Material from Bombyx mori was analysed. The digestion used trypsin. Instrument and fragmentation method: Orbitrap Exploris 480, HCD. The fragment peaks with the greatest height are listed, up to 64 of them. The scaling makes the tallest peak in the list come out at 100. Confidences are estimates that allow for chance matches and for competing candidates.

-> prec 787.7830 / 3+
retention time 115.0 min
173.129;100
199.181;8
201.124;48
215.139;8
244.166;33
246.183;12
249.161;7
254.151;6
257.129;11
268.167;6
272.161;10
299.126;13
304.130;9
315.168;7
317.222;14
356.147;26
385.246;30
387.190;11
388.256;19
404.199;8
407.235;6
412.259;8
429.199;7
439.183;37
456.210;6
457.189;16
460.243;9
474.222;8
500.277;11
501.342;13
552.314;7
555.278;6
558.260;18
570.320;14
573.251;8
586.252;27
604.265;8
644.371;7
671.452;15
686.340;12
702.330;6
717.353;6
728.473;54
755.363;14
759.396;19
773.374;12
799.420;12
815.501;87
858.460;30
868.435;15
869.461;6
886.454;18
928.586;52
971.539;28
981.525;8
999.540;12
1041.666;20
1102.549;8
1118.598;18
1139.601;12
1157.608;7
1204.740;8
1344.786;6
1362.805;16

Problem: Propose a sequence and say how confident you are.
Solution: SIADSVEALIGTYLLSGGILAAVK
Match probability: 99%
Also possible: -

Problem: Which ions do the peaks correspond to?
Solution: 173.13 is a2, 201.12 is b2, 244.17 is a3, 246.18 is y2, 254.15 is b3-18, 272.16 is b3, 315.17 is int LSGG, 317.22 is y3, 385.25 is int LIGT, 387.19 is b4, 388.26 is y4, 456.21 is b5-18, 474.22 is b5, 501.34 is y5, 555.28 is b6-18, 671.45 is y7, 702.33 is b7, 728.47 is y8, 755.36 is b8-18, 773.37 is b8, 815.50 is y9, 858.46 is a9, 868.44 is b9-18, 886.45 is b9, 928.59 is y10, 971.54 is a10, 981.53 is b10-18, 999.54 is b10, 1041.67 is y11, 1139.60 is b12-18, 1157.61 is b12, 1204.74 is y12, 1344.79 is y14-18, 1362.81 is y14